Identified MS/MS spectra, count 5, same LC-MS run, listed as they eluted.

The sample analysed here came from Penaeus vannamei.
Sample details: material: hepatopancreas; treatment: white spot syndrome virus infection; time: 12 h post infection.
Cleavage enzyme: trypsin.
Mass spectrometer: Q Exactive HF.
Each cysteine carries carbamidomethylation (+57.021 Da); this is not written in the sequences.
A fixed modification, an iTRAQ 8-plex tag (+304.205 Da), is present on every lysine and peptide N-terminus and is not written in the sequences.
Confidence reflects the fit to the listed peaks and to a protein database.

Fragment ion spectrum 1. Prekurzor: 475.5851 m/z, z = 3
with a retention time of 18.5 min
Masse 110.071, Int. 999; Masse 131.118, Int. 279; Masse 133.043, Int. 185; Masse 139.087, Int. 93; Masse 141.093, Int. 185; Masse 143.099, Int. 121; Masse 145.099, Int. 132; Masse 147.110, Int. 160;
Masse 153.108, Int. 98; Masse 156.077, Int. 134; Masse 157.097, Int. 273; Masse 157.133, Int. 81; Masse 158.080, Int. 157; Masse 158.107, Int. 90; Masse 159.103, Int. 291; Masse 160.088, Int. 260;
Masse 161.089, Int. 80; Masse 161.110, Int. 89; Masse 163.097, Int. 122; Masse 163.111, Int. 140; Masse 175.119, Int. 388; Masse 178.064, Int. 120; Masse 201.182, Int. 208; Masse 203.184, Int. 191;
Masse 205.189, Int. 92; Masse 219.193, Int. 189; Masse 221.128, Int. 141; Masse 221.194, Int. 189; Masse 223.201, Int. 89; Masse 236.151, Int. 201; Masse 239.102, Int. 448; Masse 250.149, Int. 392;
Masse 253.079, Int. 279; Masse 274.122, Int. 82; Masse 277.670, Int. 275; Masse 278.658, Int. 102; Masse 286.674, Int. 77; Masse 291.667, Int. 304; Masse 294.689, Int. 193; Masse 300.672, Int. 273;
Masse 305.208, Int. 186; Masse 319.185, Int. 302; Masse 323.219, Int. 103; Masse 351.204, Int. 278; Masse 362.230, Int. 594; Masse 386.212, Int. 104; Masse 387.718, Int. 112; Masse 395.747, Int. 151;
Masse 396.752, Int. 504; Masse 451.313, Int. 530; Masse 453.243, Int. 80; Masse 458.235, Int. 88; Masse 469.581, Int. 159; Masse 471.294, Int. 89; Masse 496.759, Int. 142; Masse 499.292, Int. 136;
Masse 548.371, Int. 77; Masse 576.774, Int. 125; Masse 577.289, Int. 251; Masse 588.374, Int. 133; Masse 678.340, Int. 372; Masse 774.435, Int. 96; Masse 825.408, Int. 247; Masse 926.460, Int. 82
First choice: GHTFTTTAER (98%)
Formula: C54[13C]7H97N18[15N]O20
Bonds covered: 6 of 9
Residues whose order the peaks leave open: T6-E9
Assigned peaks:
Masse 110.071, Int. 999 "imm H"; Masse 131.118, Int. 279 "unassigned"; Masse 133.043, Int. 185 "unassigned"; Masse 139.087, Int. 93 "unassigned"; Masse 141.093, Int. 185 "unassigned"; Masse 143.099, Int. 121 "unassigned"; Masse 145.099, Int. 132 "unassigned"; Masse 147.110, Int. 160 "unassigned";
Masse 153.108, Int. 98 "unassigned"; Masse 156.077, Int. 134 "unassigned"; Masse 157.097, Int. 273 "unassigned"; Masse 157.133, Int. 81 "unassigned"; Masse 158.080, Int. 157 "unassigned"; Masse 158.107, Int. 90 "unassigned"; Masse 159.103, Int. 291 "unassigned"; Masse 160.088, Int. 260 "unassigned";
Masse 161.089, Int. 80 "unassigned"; Masse 161.110, Int. 89 "unassigned"; Masse 163.097, Int. 122 "unassigned"; Masse 163.111, Int. 140 "unassigned"; Masse 175.119, Int. 388 "y_1"; Masse 178.064, Int. 120 "unassigned"; Masse 201.182, Int. 208 "unassigned"; Masse 203.184, Int. 191 "unassigned";
Masse 205.189, Int. 92 "unassigned"; Masse 219.193, Int. 189 "unassigned"; Masse 221.128, Int. 141 "unassigned"; Masse 221.194, Int. 189 "unassigned"; Masse 223.201, Int. 89 "unassigned"; Masse 236.151, Int. 201 "unassigned"; Masse 239.102, Int. 448 "unassigned"; Masse 250.149, Int. 392 "b_2++";
Masse 253.079, Int. 279 "unassigned"; Masse 274.122, Int. 82 "unassigned"; Masse 277.670, Int. 275 "unassigned"; Masse 278.658, Int. 102 "unassigned"; Masse 286.674, Int. 77 "unassigned"; Masse 291.667, Int. 304 "b_3-H2O++"; Masse 294.689, Int. 193 "unassigned"; Masse 300.672, Int. 273 "b_3++";
Masse 305.208, Int. 186 "unassigned"; Masse 319.185, Int. 302 "unassigned"; Masse 323.219, Int. 103 "unassigned"; Masse 351.204, Int. 278 "unassigned"; Masse 362.230, Int. 594 "b_1"; Masse 386.212, Int. 104 "unassigned"; Masse 387.718, Int. 112 "unassigned"; Masse 395.747, Int. 151 "unassigned";
Masse 396.752, Int. 504 "unassigned"; Masse 451.313, Int. 530 "unassigned"; Masse 453.243, Int. 80 "unassigned"; Masse 458.235, Int. 88 "y_4-H2O"; Masse 469.581, Int. 159 "p-H2O+++"; Masse 471.294, Int. 89 "a_2"; Masse 496.759, Int. 142 "unassigned"; Masse 499.292, Int. 136 "b_2";
Masse 548.371, Int. 77 "unassigned"; Masse 576.774, Int. 125 "unassigned"; Masse 577.289, Int. 251 "y_5"; Masse 588.374, Int. 133 "unassigned"; Masse 678.340, Int. 372 "y_6"; Masse 774.435, Int. 96 "unassigned"; Masse 825.408, Int. 247 "y_7"; Masse 926.460, Int. 82 "y_8"

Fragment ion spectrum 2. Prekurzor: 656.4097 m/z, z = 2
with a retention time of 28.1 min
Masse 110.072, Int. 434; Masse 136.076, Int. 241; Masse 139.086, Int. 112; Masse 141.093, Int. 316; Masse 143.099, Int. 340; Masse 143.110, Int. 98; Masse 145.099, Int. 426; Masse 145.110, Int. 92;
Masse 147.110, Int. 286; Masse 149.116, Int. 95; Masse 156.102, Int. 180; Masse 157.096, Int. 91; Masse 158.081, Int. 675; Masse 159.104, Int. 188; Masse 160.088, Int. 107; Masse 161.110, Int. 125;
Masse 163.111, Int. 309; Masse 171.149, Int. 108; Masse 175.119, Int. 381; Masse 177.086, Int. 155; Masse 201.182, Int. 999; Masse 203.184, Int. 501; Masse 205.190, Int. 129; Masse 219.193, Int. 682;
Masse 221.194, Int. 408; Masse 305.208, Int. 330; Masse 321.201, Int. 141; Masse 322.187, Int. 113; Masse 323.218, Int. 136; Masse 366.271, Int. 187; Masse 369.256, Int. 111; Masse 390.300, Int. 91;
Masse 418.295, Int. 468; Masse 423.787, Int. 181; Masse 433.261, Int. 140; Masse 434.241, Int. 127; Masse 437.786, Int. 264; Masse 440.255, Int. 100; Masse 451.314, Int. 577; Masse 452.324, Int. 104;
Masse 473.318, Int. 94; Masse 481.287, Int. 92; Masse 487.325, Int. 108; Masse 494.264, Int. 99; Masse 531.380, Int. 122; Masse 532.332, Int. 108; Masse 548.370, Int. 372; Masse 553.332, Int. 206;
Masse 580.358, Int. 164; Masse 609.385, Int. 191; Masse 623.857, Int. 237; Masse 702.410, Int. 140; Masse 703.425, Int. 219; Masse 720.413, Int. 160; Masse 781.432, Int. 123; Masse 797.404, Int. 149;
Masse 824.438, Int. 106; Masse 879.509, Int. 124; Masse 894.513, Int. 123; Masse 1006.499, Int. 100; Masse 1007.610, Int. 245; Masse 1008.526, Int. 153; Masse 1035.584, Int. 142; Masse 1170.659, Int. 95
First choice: LIGDSAK (90%)
Formula: C44[13C]14H102N14[15N]2O17
Bonds covered: 4 of 6
Residues whose order the peaks leave open: G3-D4, S5-A6
Assigned peaks:
Masse 110.072, Int. 434 "unassigned"; Masse 136.076, Int. 241 "unassigned"; Masse 139.086, Int. 112 "unassigned"; Masse 141.093, Int. 316 "unassigned"; Masse 143.099, Int. 340 "unassigned"; Masse 143.110, Int. 98 "unassigned"; Masse 145.099, Int. 426 "unassigned"; Masse 145.110, Int. 92 "unassigned";
Masse 147.110, Int. 286 "unassigned"; Masse 149.116, Int. 95 "unassigned"; Masse 156.102, Int. 180 "unassigned"; Masse 157.096, Int. 91 "unassigned"; Masse 158.081, Int. 675 "unassigned"; Masse 159.104, Int. 188 "unassigned"; Masse 160.088, Int. 107 "unassigned"; Masse 161.110, Int. 125 "unassigned";
Masse 163.111, Int. 309 "unassigned"; Masse 171.149, Int. 108 "unassigned"; Masse 175.119, Int. 381 "unassigned"; Masse 177.086, Int. 155 "unassigned"; Masse 201.182, Int. 999 "unassigned"; Masse 203.184, Int. 501 "unassigned"; Masse 205.190, Int. 129 "unassigned"; Masse 219.193, Int. 682 "unassigned";
Masse 221.194, Int. 408 "unassigned"; Masse 305.208, Int. 330 "whole tag"; Masse 321.201, Int. 141 "unassigned"; Masse 322.187, Int. 113 "unassigned"; Masse 323.218, Int. 136 "unassigned"; Masse 366.271, Int. 187 "unassigned"; Masse 369.256, Int. 111 "unassigned"; Masse 390.300, Int. 91 "a_1";
Masse 418.295, Int. 468 "b_1"; Masse 423.787, Int. 181 "unassigned"; Masse 433.261, Int. 140 "unassigned"; Masse 434.241, Int. 127 "unassigned"; Masse 437.786, Int. 264 "unassigned"; Masse 440.255, Int. 100 "unassigned"; Masse 451.314, Int. 577 "y_1"; Masse 452.324, Int. 104 "unassigned";
Masse 473.318, Int. 94 "unassigned"; Masse 481.287, Int. 92 "unassigned"; Masse 487.325, Int. 108 "unassigned"; Masse 494.264, Int. 99 "unassigned"; Masse 531.380, Int. 122 "b_2"; Masse 532.332, Int. 108 "unassigned"; Masse 548.370, Int. 372 "unassigned"; Masse 553.332, Int. 206 "unassigned";
Masse 580.358, Int. 164 "unassigned"; Masse 609.385, Int. 191 "y_3"; Masse 623.857, Int. 237 "unassigned"; Masse 702.410, Int. 140 "unassigned"; Masse 703.425, Int. 219 "b_4"; Masse 720.413, Int. 160 "unassigned"; Masse 781.432, Int. 123 "y_5"; Masse 797.404, Int. 149 "unassigned";
Masse 824.438, Int. 106 "unassigned"; Masse 879.509, Int. 124 "unassigned"; Masse 894.513, Int. 123 "y_6"; Masse 1006.499, Int. 100 "unassigned"; Masse 1007.610, Int. 245 "unassigned"; Masse 1008.526, Int. 153 "unassigned"; Masse 1035.584, Int. 142 "unassigned"; Masse 1170.659, Int. 95 "unassigned"

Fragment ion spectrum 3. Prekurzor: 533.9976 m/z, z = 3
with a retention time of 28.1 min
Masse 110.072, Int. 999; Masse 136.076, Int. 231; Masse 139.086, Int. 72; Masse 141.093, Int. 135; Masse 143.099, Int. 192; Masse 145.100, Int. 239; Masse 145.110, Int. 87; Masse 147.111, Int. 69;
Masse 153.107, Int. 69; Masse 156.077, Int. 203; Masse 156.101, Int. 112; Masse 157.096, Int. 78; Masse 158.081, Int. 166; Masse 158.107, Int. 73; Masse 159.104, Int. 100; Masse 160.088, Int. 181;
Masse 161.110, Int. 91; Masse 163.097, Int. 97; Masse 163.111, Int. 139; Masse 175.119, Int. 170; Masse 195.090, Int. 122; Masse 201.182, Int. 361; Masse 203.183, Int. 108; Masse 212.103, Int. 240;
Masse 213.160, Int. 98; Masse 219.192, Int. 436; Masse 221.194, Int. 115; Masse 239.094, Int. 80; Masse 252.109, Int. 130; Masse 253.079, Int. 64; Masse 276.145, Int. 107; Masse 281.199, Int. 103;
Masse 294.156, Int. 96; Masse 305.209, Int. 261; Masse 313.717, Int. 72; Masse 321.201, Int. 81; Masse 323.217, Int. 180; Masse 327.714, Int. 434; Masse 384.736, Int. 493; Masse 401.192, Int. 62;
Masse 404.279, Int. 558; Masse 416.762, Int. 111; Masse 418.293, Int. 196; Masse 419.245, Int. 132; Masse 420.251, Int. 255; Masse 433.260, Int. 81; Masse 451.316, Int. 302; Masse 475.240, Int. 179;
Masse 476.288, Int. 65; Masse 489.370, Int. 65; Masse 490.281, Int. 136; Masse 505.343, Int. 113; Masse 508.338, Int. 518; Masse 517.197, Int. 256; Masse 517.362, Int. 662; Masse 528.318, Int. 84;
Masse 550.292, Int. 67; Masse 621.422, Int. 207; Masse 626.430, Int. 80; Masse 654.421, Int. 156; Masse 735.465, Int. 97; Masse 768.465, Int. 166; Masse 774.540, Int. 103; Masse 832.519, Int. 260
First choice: VLHNPNLGK (99%)
Formula: C58[13C]14H122N20[15N]2O18
Bonds covered: 8 of 8
Protein match: EF-hand domain-containing protein (C7M84_017785, A0A423SJ38)
Residues whose order the peaks leave open: none
Assigned peaks:
Masse 110.072, Int. 999 "imm H"; Masse 136.076, Int. 231 "unassigned"; Masse 139.086, Int. 72 "unassigned"; Masse 141.093, Int. 135 "unassigned"; Masse 143.099, Int. 192 "unassigned"; Masse 145.100, Int. 239 "unassigned"; Masse 145.110, Int. 87 "unassigned"; Masse 147.111, Int. 69 "unassigned";
Masse 153.107, Int. 69 "unassigned"; Masse 156.077, Int. 203 "unassigned"; Masse 156.101, Int. 112 "unassigned"; Masse 157.096, Int. 78 "unassigned"; Masse 158.081, Int. 166 "unassigned"; Masse 158.107, Int. 73 "unassigned"; Masse 159.104, Int. 100 "unassigned"; Masse 160.088, Int. 181 "unassigned";
Masse 161.110, Int. 91 "unassigned"; Masse 163.097, Int. 97 "unassigned"; Masse 163.111, Int. 139 "unassigned"; Masse 175.119, Int. 170 "unassigned"; Masse 195.090, Int. 122 "unassigned"; Masse 201.182, Int. 361 "unassigned"; Masse 203.183, Int. 108 "unassigned"; Masse 212.103, Int. 240 "internal NP";
Masse 213.160, Int. 98 "unassigned"; Masse 219.192, Int. 436 "unassigned"; Masse 221.194, Int. 115 "unassigned"; Masse 239.094, Int. 80 "unassigned"; Masse 252.109, Int. 130 "internal HN"; Masse 253.079, Int. 64 "unassigned"; Masse 276.145, Int. 107 "unassigned"; Masse 281.199, Int. 103 "unassigned";
Masse 294.156, Int. 96 "unassigned"; Masse 305.209, Int. 261 "whole tag"; Masse 313.717, Int. 72 "unassigned"; Masse 321.201, Int. 81 "unassigned"; Masse 323.217, Int. 180 "unassigned"; Masse 327.714, Int. 434 "b_3++"; Masse 384.736, Int. 493 "b_4++"; Masse 401.192, Int. 62 "unassigned";
Masse 404.279, Int. 558 "b_1"; Masse 416.762, Int. 111 "y_5++"; Masse 418.293, Int. 196 "unassigned"; Masse 419.245, Int. 132 "unassigned"; Masse 420.251, Int. 255 "unassigned"; Masse 433.260, Int. 81 "b_5++"; Masse 451.316, Int. 302 "y_1"; Masse 475.240, Int. 179 "unassigned";
Masse 476.288, Int. 65 "unassigned"; Masse 489.370, Int. 65 "a_2"; Masse 490.281, Int. 136 "b_6++"; Masse 505.343, Int. 113 "unassigned"; Masse 508.338, Int. 518 "y_2"; Masse 517.197, Int. 256 "unassigned"; Masse 517.362, Int. 662 "b_2"; Masse 528.318, Int. 84 "p-NH3+++";
Masse 550.292, Int. 67 "unassigned"; Masse 621.422, Int. 207 "y_3"; Masse 626.430, Int. 80 "a_3"; Masse 654.421, Int. 156 "b_3"; Masse 735.465, Int. 97 "y_4"; Masse 768.465, Int. 166 "b_4"; Masse 774.540, Int. 103 "unassigned"; Masse 832.519, Int. 260 "y_5"

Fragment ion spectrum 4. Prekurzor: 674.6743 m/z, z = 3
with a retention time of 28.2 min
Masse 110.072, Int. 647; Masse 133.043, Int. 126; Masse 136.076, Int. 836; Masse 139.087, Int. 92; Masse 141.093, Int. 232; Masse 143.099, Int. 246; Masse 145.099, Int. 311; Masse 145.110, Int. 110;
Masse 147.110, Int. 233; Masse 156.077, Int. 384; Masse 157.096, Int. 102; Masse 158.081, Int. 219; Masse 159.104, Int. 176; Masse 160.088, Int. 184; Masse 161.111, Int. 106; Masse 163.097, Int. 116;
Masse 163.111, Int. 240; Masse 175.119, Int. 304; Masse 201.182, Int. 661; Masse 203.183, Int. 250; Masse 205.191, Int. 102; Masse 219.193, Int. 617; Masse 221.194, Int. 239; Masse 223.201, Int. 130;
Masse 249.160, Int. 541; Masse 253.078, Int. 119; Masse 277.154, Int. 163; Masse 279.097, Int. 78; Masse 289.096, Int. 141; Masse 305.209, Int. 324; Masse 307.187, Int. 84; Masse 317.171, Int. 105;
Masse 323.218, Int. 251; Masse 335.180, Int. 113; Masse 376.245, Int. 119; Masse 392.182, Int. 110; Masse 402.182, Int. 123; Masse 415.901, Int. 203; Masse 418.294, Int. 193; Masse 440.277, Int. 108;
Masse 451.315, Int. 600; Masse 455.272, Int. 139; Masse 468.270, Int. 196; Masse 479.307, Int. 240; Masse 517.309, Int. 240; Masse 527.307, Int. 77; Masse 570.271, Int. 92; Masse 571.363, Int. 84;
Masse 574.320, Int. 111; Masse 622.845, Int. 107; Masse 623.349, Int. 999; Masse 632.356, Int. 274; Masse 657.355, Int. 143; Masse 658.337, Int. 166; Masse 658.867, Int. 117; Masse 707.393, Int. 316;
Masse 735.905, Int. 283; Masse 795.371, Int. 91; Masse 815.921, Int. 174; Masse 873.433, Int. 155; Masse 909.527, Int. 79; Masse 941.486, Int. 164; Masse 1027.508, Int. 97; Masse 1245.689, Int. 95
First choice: IYDCGPAPDYDK (90%)
Formula: C76[13C]14H136N20[15N]2O28S
Bonds covered: 3 of 11
Protein match: Glutathione S-transferase (C7M84_002351, A0A423TR82)
Residues whose order the peaks leave open: Y2-A7, P8-D11
Assigned peaks:
Masse 110.072, Int. 647 "unassigned"; Masse 133.043, Int. 126 "imm C(cam)"; Masse 136.076, Int. 836 "imm Y"; Masse 139.087, Int. 92 "unassigned"; Masse 141.093, Int. 232 "unassigned"; Masse 143.099, Int. 246 "unassigned"; Masse 145.099, Int. 311 "unassigned"; Masse 145.110, Int. 110 "unassigned";
Masse 147.110, Int. 233 "unassigned"; Masse 156.077, Int. 384 "unassigned"; Masse 157.096, Int. 102 "unassigned"; Masse 158.081, Int. 219 "unassigned"; Masse 159.104, Int. 176 "unassigned"; Masse 160.088, Int. 184 "unassigned"; Masse 161.111, Int. 106 "unassigned"; Masse 163.097, Int. 116 "unassigned";
Masse 163.111, Int. 240 "unassigned"; Masse 175.119, Int. 304 "unassigned"; Masse 201.182, Int. 661 "unassigned"; Masse 203.183, Int. 250 "unassigned"; Masse 205.191, Int. 102 "unassigned"; Masse 219.193, Int. 617 "unassigned"; Masse 221.194, Int. 239 "unassigned"; Masse 223.201, Int. 130 "unassigned";
Masse 249.160, Int. 541 "unassigned"; Masse 253.078, Int. 119 "unassigned"; Masse 277.154, Int. 163 "unassigned"; Masse 279.097, Int. 78 "unassigned"; Masse 289.096, Int. 141 "unassigned"; Masse 305.209, Int. 324 "unassigned"; Masse 307.187, Int. 84 "unassigned"; Masse 317.171, Int. 105 "unassigned";
Masse 323.218, Int. 251 "unassigned"; Masse 335.180, Int. 113 "unassigned"; Masse 376.245, Int. 119 "unassigned"; Masse 392.182, Int. 110 "unassigned"; Masse 402.182, Int. 123 "unassigned"; Masse 415.901, Int. 203 "unassigned"; Masse 418.294, Int. 193 "b_1"; Masse 440.277, Int. 108 "unassigned";
Masse 451.315, Int. 600 "y_1"; Masse 455.272, Int. 139 "unassigned"; Masse 468.270, Int. 196 "unassigned"; Masse 479.307, Int. 240 "unassigned"; Masse 517.309, Int. 240 "unassigned"; Masse 527.307, Int. 77 "unassigned"; Masse 570.271, Int. 92 "unassigned"; Masse 571.363, Int. 84 "unassigned";
Masse 574.320, Int. 111 "unassigned"; Masse 622.845, Int. 107 "unassigned"; Masse 623.349, Int. 999 "unassigned"; Masse 632.356, Int. 274 "unassigned"; Masse 657.355, Int. 143 "unassigned"; Masse 658.337, Int. 166 "unassigned"; Masse 658.867, Int. 117 "unassigned"; Masse 707.393, Int. 316 "unassigned";
Masse 735.905, Int. 283 "unassigned"; Masse 795.371, Int. 91 "unassigned"; Masse 815.921, Int. 174 "unassigned"; Masse 873.433, Int. 155 "unassigned"; Masse 909.527, Int. 79 "unassigned"; Masse 941.486, Int. 164 "y_5"; Masse 1027.508, Int. 97 "unassigned"; Masse 1245.689, Int. 95 "unassigned"

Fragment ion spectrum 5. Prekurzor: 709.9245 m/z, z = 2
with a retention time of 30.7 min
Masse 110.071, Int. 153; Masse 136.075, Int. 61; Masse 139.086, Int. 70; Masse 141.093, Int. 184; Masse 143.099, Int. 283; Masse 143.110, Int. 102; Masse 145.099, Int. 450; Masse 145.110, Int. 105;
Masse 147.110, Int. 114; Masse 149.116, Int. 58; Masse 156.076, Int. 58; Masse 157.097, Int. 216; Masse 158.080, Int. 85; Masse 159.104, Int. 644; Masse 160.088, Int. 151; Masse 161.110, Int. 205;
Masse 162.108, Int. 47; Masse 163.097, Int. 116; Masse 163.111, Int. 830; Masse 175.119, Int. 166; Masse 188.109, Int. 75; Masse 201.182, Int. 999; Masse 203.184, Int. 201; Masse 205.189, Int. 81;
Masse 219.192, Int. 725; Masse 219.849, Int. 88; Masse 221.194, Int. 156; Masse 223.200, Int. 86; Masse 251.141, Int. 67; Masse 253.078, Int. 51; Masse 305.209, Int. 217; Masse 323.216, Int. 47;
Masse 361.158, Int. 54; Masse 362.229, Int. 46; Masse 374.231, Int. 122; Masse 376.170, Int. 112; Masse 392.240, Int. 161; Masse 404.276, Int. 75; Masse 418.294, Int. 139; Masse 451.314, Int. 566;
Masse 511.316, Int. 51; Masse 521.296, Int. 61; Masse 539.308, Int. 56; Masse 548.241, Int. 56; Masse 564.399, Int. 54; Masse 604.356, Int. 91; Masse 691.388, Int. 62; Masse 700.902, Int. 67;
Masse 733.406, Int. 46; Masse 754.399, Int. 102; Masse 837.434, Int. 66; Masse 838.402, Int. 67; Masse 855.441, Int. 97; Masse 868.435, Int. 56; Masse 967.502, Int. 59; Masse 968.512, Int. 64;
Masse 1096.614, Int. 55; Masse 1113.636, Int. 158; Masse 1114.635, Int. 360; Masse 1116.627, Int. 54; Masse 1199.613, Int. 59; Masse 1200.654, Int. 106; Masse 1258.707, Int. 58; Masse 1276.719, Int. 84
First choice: SFTNTIK (90%)
Formula: C50[13C]14H107N15[15N]2O18
Bonds covered: 5 of 6
Residues whose order the peaks leave open: T3-N4
Assigned peaks:
Masse 110.071, Int. 153 "unassigned"; Masse 136.075, Int. 61 "unassigned"; Masse 139.086, Int. 70 "unassigned"; Masse 141.093, Int. 184 "unassigned"; Masse 143.099, Int. 283 "unassigned"; Masse 143.110, Int. 102 "unassigned"; Masse 145.099, Int. 450 "unassigned"; Masse 145.110, Int. 105 "unassigned";
Masse 147.110, Int. 114 "unassigned"; Masse 149.116, Int. 58 "unassigned"; Masse 156.076, Int. 58 "unassigned"; Masse 157.097, Int. 216 "unassigned"; Masse 158.080, Int. 85 "unassigned"; Masse 159.104, Int. 644 "unassigned"; Masse 160.088, Int. 151 "unassigned"; Masse 161.110, Int. 205 "unassigned";
Masse 162.108, Int. 47 "unassigned"; Masse 163.097, Int. 116 "unassigned"; Masse 163.111, Int. 830 "unassigned"; Masse 175.119, Int. 166 "unassigned"; Masse 188.109, Int. 75 "unassigned"; Masse 201.182, Int. 999 "unassigned"; Masse 203.184, Int. 201 "unassigned"; Masse 205.189, Int. 81 "unassigned";
Masse 219.192, Int. 725 "unassigned"; Masse 219.849, Int. 88 "unassigned"; Masse 221.194, Int. 156 "unassigned"; Masse 223.200, Int. 86 "unassigned"; Masse 251.141, Int. 67 "unassigned"; Masse 253.078, Int. 51 "unassigned"; Masse 305.209, Int. 217 "whole tag"; Masse 323.216, Int. 47 "unassigned";
Masse 361.158, Int. 54 "unassigned"; Masse 362.229, Int. 46 "unassigned"; Masse 374.231, Int. 122 "unassigned"; Masse 376.170, Int. 112 "unassigned"; Masse 392.240, Int. 161 "b_1"; Masse 404.276, Int. 75 "unassigned"; Masse 418.294, Int. 139 "unassigned"; Masse 451.314, Int. 566 "y_1";
Masse 511.316, Int. 51 "a_2"; Masse 521.296, Int. 61 "b_2-H2O"; Masse 539.308, Int. 56 "b_2"; Masse 548.241, Int. 56 "unassigned"; Masse 564.399, Int. 54 "y_2"; Masse 604.356, Int. 91 "unassigned"; Masse 691.388, Int. 62 "unassigned"; Masse 700.902, Int. 67 "unassigned";
Masse 733.406, Int. 46 "unassigned"; Masse 754.399, Int. 102 "b_4"; Masse 837.434, Int. 66 "b_5-H2O"; Masse 838.402, Int. 67 "unassigned"; Masse 855.441, Int. 97 "b_5"; Masse 868.435, Int. 56 "unassigned"; Masse 967.502, Int. 59 "unassigned"; Masse 968.512, Int. 64 "b_6";
Masse 1096.614, Int. 55 "unassigned"; Masse 1113.636, Int. 158 "unassigned"; Masse 1114.635, Int. 360 "unassigned"; Masse 1116.627, Int. 54 "unassigned"; Masse 1199.613, Int. 59 "unassigned"; Masse 1200.654, Int. 106 "unassigned"; Masse 1258.707, Int. 58 "unassigned"; Masse 1276.719, Int. 84 "unassigned"